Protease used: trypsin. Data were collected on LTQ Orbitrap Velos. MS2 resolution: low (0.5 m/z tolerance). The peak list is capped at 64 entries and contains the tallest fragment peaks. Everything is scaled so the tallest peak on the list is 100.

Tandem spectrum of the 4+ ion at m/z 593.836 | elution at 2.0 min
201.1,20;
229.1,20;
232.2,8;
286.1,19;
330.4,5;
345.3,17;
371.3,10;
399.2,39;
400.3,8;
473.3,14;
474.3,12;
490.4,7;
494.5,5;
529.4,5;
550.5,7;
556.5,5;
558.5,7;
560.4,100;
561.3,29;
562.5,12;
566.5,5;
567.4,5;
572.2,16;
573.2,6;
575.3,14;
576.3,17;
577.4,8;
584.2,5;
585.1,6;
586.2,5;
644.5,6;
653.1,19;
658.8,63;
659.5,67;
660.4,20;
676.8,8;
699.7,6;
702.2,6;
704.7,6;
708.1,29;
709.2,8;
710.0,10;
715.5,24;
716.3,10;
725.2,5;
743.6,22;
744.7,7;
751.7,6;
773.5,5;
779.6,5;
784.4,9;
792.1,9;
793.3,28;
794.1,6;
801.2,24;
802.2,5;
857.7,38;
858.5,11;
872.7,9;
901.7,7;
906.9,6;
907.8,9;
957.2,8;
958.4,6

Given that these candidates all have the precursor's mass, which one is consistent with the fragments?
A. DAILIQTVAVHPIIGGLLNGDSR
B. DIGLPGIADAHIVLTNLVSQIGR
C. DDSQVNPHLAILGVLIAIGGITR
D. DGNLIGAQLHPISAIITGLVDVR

DIGLPGIADAHIVLTNLVSQIGR, candidate B. Matching the b and y ions to the spectrum gives 1 for A, 18 for B, 4 for C and 8 for D.

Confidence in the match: high, 99%
What each peak is: 560.4 = y5, 659.5 = y6, 658.8 = y19³⁺, 399.2 = b4, 857.7 = b17²⁺, 561.3 = y5+i, 801.2 = b16²⁺, 715.5 = y21³⁺, 229.1 = b2, 201.1 = a2, 660.4 = y6+i, 286.1 = b3, 345.3 = y3, 473.3 = y4, 792.1 = b16-H2O²⁺, 400.3 = b4+i, 232.2 = y2, 906.9 = b18²⁺